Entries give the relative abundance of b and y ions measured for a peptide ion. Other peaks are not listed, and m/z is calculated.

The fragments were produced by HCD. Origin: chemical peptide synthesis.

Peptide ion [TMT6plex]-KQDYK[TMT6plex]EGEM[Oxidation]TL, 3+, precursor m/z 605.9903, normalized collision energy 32
132.102, 60 y1
233.150, 240 y2
243.666, 20 b2²⁺
301.179, 50 b3²⁺
380.185, 80 y3
486.324, 110 b2
561.340, 879 b5²⁺
601.351, 290 b3
625.861, 529 b6²⁺
654.372, 290 b7²⁺
695.292, 30 y6
718.893, 999 b8²⁺
764.414, 40 b4
792.411, 310 b9²⁺
842.934, 70 b10²⁺
1052.550, 40 y7

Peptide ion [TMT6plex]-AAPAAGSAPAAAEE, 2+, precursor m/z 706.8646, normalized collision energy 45
148.060, 120 y1
277.103, 40 y2
301.207, 480 b1
348.140, 10 y3
372.244, 999 b2
469.297, 60 b3
540.334, 719 b4
587.267, 20 y6
611.371, 290 b5
668.393, 340 b6
755.425, 470 b7
826.462, 400 b8
994.552, 20 b10

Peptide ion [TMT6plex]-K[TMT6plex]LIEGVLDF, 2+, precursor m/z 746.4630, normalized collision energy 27
281.113, 50 y2
394.197, 30 y3
471.823, 170 b4²⁺
500.334, 60 b5²⁺
549.868, 440 b6²⁺
587.428, 30 b1
606.410, 539 b7²⁺
663.924, 999 b8²⁺
679.330, 10 y6
700.512, 10 b2
813.596, 30 b3
942.639, 30 b4
999.660, 20 b5
1098.729, 60 b6
1211.813, 20 b7

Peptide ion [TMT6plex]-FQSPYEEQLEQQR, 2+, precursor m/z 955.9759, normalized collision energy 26
175.119, 480 y1
303.178, 80 y2
377.239, 679 b1
431.236, 440 y3
505.297, 719 b2
560.279, 110 y4
592.329, 949 b3
660.315, 40 y10²⁺
673.363, 100 y5
801.421, 330 y6
852.445, 150 b5
930.464, 430 y7
981.488, 430 b6
1059.506, 80 y8
1110.531, 380 b7
1222.570, 50 y9
1238.589, 250 b8
1319.623, 999 y10
1351.673, 220 b9
1406.655, 589 y11
1480.716, 420 b10
1534.713, 410 y12
1608.774, 120 b11
1736.833, 160 b12

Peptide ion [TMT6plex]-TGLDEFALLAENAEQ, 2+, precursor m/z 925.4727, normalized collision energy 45
147.076, 260 y1
276.119, 10 y2
331.218, 150 b1
388.239, 190 b2
501.323, 180 b3
616.350, 799 b4
745.393, 999 b5
892.461, 519 b6
963.498, 500 b7
1076.583, 130 b8
1189.667, 10 b9

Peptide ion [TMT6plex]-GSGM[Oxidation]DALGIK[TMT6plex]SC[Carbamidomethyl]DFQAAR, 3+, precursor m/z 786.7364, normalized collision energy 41
175.119, 609 y1
246.156, 80 y2
287.192, 150 b1
317.193, 100 y3
374.224, 130 b2
431.245, 120 b3
445.252, 50 y4
592.320, 999 y5
656.337, 130 y9²⁺
693.307, 100 b5
707.347, 70 y6
712.880, 30 y10²⁺
741.390, 150 y11²⁺
764.345, 60 b6
797.932, 50 y12²⁺
833.451, 250 y13²⁺
867.378, 80 y7
890.964, 60 y14²⁺
934.450, 30 b8
954.410, 200 y8
1311.668, 70 y9
1481.773, 40 y11

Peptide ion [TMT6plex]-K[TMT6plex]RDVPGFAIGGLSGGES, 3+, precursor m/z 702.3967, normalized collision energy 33
106.050, 60 y1
235.092, 40 y2
292.114, 20 y3
349.135, 40 y4
429.782, 150 b3²⁺
436.167, 50 y5
479.316, 50 b4²⁺
549.251, 10 y6
556.353, 20 b6²⁺
629.887, 110 b7²⁺
663.294, 20 y8
665.406, 390 b8²⁺
721.948, 330 b9²⁺
750.459, 190 b10²⁺
778.969, 999 b11²⁺
835.511, 430 b12²⁺
858.556, 70 b3
879.027, 250 b13²⁺
907.538, 160 b14²⁺
936.049, 330 b15²⁺
957.625, 20 b4
1000.570, 40 b16²⁺

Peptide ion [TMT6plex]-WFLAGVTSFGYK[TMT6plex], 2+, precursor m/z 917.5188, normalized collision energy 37
376.276, 709 y1
416.250, 999 b1
539.339, 240 y2
563.318, 899 b2
596.361, 490 y3
676.402, 639 b3
743.429, 260 y4
747.439, 380 b4
804.461, 430 b5
830.461, 290 y5
931.509, 450 y6
1004.577, 150 b7
1030.577, 70 y7
1087.599, 400 y8
1091.609, 70 b8
1158.636, 390 y9
1271.720, 200 y10
1295.699, 50 b10
1418.788, 190 y11